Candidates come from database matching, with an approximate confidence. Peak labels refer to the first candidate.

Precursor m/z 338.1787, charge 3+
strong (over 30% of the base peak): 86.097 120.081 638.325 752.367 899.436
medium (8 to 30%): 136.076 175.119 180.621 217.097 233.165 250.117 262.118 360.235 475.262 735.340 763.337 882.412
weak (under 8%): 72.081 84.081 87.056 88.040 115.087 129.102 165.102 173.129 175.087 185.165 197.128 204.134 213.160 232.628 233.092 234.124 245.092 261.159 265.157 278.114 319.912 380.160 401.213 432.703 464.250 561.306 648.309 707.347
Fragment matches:
m/z 84.08: immonium K-NH3
m/z 86.10: immonium L/I
m/z 87.06: immonium N
m/z 88.04: immonium D
m/z 120.08: immonium F
m/z 136.08: immonium Y
m/z 175.12: y1
m/z 180.62: y3++
m/z 233.17: a2
m/z 234.12: int FN-CO
m/z 250.12: int NY-CO
m/z 261.16: b2
m/z 262.12: int FN
m/z 278.11: int NY
m/z 360.24: y3
m/z 475.26: y4
m/z 638.33: y5
m/z 735.34: y6-NH3
m/z 752.37: y6
m/z 882.41: y7-NH3
m/z 899.44: y7
Top candidate: IFNYDGKR 99%
Elemental formula: C46H69N13O13
Mass error: +0.5 ppm
Backbone bonds with an ion: 6 of 7
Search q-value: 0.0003
Observed mass: 1011.514 Da
Stretches of unproven order: G6-K7

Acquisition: Sample species: Arabidopsis thaliana. The sample: strain: Col-0; material: root; treatment: biotin 150 µM, 1 h; extract: streptavidin pull-down of biotinylated proteins. Proteolysis: trypsin. MS/MS acquired on Q Exactive HF. Processing: isotope clusters collapsed and converted to charge 1; other peaks left as measured.